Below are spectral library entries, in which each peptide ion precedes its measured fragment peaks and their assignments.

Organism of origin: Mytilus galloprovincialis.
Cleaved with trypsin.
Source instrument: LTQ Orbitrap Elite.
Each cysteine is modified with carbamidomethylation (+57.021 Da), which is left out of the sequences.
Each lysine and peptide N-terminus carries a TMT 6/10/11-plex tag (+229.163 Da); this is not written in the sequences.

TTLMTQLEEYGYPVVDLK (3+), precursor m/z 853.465
mz 101.07 I 27 ion immonium Q; mz 101.50 I 27; mz 102.75 I 20
mz 103.79 I 18; mz 108.55 I 20; mz 109.37 I 21
mz 109.49 I 21; mz 110.11 I 23; mz 113.52 I 19
mz 115.07 I 20; mz 120.08 I 34; mz 136.08 I 59 ion immonium Y
mz 151.84 I 21; mz 153.66 I 19; mz 169.13 I 36
mz 170.74 I 21; mz 179.60 I 20; mz 189.23 I 28
mz 194.77 I 22; mz 197.13 I 51; mz 200.84 I 21
mz 201.95 I 22; mz 212.20 I 22; mz 226.93 I 26
mz 230.17 I 96 ion tag ion; mz 232.35 I 23; mz 251.25 I 61
mz 253.24 I 53; mz 253.25 I 72; mz 257.25 I 40
mz 257.27 I 46; mz 259.26 I 64; mz 261.27 I 86
mz 265.25 I 23; mz 267.70 I 29; mz 269.80 I 26
mz 281.17 I 21; mz 298.41 I 31; mz 345.60 I 23
mz 358.65 I 25; mz 360.93 I 24; mz 376.28 I 36 ion y_1
mz 408.52 I 27; mz 423.62 I 26; mz 432.27 I 30 ion b_2
mz 489.36 I 23 ion y_2; mz 502.18 I 32; mz 515.41 I 26
mz 517.36 I 24 ion a_3; mz 523.95 I 26; mz 545.35 I 91 ion b_3
mz 604.39 I 64 ion y_3; mz 632.89 I 29; mz 656.16 I 27
mz 676.39 I 50 ion b_4; mz 702.74 I 32; mz 703.45 I 75 ion y_4
mz 749.44 I 36 ion a_5; mz 769.22 I 31; mz 777.43 I 43 ion b_5
mz 799.20 I 29; mz 809.61 I 34; mz 817.06 I 30
mz 859.24 I 33; mz 869.14 I 42; mz 872.93 I 44
mz 899.57 I 36 ion y_6; mz 905.49 I 100 ion b_6; mz 923.15 I 42
mz 1018.57 I 47 ion b_7; mz 1072.21 I 39; mz 1147.62 I 40 ion b_8
mz 1197.32 I 36; mz 1318.56 I 39; mz 1321.60 I 48
mz 1325.17 I 42; mz 1496.34 I 42; mz 1515.85 I 47
mz 1604.86 I 50; mz 1622.55 I 46; mz 1647.56 I 48
Confidence: 99%

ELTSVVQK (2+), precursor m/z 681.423
mz 155.13 I 1; mz 173.15 I 3; mz 176.16 I 2
mz 186.15 I 4; mz 188.16 I 2; mz 205.09 I 1
mz 215.14 I 1; mz 229.17 I 1; mz 230.17 I 43 ion tag ion
mz 251.25 I 24; mz 253.25 I 100; mz 257.25 I 22
mz 257.27 I 26; mz 261.27 I 23; mz 270.14 I 2
mz 284.16 I 1; mz 330.27 I 1; mz 331.22 I 11 ion a_1
mz 333.19 I 2; mz 359.21 I 23 ion b_1; mz 376.27 I 11 ion y_1
mz 444.30 I 4 ion a_2; mz 472.30 I 10 ion b_2; mz 487.31 I 2 ion y_2-NH3
mz 504.33 I 13 ion y_2; mz 529.32 I 2; mz 545.35 I 2 ion a_3
mz 555.33 I 1 ion b_3-H2O; mz 560.36 I 2; mz 573.34 I 10 ion b_3
mz 603.40 I 11 ion y_3; mz 632.38 I 4 ion a_4; mz 642.36 I 6 ion b_4-H2O
mz 660.38 I 20 ion b_4; mz 687.38 I 4; mz 702.47 I 2 ion y_4
mz 713.44 I 1; mz 731.45 I 6 ion a_5; mz 741.43 I 5 ion b_5-H2O
mz 759.44 I 13 ion b_5; mz 789.50 I 6 ion y_5; mz 858.51 I 8 ion b_6
mz 890.55 I 6 ion y_6; mz 958.57 I 1; mz 986.57 I 3 ion b_7
mz 1003.64 I 2 ion y_7; mz 1202.71 I 1; mz 1203.71 I 1
mz 1204.71 I 9; mz 1206.72 I 1; mz 1207.72 I 11
mz 1361.83 I 11 ion precursor
Confidence: 99%